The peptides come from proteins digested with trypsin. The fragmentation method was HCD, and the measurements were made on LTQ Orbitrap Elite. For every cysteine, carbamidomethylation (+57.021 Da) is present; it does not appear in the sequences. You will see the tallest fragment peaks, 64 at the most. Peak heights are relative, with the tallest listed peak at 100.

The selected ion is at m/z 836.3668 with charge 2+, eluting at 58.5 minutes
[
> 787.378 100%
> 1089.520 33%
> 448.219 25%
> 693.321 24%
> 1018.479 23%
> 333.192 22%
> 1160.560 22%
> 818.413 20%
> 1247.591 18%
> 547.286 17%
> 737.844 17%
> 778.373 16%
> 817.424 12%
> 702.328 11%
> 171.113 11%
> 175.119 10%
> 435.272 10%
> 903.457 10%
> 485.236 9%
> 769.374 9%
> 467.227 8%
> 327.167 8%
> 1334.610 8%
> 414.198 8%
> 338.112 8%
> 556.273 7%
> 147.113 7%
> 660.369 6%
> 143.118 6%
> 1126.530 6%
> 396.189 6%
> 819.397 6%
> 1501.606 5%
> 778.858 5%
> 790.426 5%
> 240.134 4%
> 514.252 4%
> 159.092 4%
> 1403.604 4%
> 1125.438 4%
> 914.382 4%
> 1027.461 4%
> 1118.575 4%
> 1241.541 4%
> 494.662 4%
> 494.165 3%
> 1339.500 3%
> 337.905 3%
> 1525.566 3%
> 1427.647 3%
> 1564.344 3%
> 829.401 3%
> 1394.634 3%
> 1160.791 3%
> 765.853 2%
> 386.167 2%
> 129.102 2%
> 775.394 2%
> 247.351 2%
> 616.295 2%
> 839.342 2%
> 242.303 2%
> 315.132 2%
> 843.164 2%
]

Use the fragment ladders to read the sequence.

The precursor, m/z 836.3668 with charge state 2+, has neutral mass 1670.719 Da.

y series (read from the C-terminus; start 19.018, water plus a proton):
y1 147.113: +128.095 = K
y2 333.192: +186.079 = W
y3 448.219: +115.027 = D
y4 547.286: +99.067 = V
y5 660.369: +113.083 = L/I
y7 903.457: +243.088 = tentatively D + Q, or E + N, or G + W, order unknown
y8 1018.479: +115.022 = D
y9 1089.520: +71.041 = A
y10 1160.560: +71.040 = A
y11 1247.591: +87.031 = S
y12 1334.610: +87.019 = S
y13 1501.606: +166.996 = S(+79.97)
MH+ minus the last y ion: 170.12 = tentatively A + V, or G + L/I, order unknown

For the b series, read from the N-terminus and start from a proton (1.007):
b2 171.113: +170.106 = tentatively A + V, or G + L/I, order unknown
b3 338.112: +166.999 = S(+79.97)
b(n) 1125.438: +787.326 = a stretch of undetermined residues

Partial sequence: [170.106]S(ph)SSAAD[243.088]LVDWK. I and L are not distinguished.

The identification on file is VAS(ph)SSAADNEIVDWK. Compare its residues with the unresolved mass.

The gap of 170.106 is VA, calculated 170.106.
The gap of 243.088 is NE, calculated 243.086.
Calculated mass 1670.719 Da; observed 1670.719 Da.

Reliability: 0.99
Labelled peaks: 129.102 is y1-H2O; 143.118 is a2; 147.113 is y1; 159.092 is imm W; 171.113 is b2; 240.134 is b3-H3PO4; 327.167 is b4-H3PO4; 333.192 is y2; 338.112 is b3; 414.198 is b5-H3PO4; 448.219 is y3; 485.236 is b6-H3PO4; 494.165 is b5-H2O; 547.286 is y4; 556.273 is b7-H3PO4; 660.369 is y5; 702.328 is y13-H3PO4 2+; 737.844 is y14-H3PO4 2+; 787.378 is precursor-H3PO4 2+; 903.457 is y7; 914.382 is b10-H3PO4; 1018.479 is y8; 1027.461 is b11-H3PO4; 1089.520 is y9; 1125.438 is b11; 1126.530 is b12-H3PO4; 1160.560 is y10; 1247.591 is y11; 1334.610 is y12; 1427.647 is b14-H3PO4; 1501.606 is y13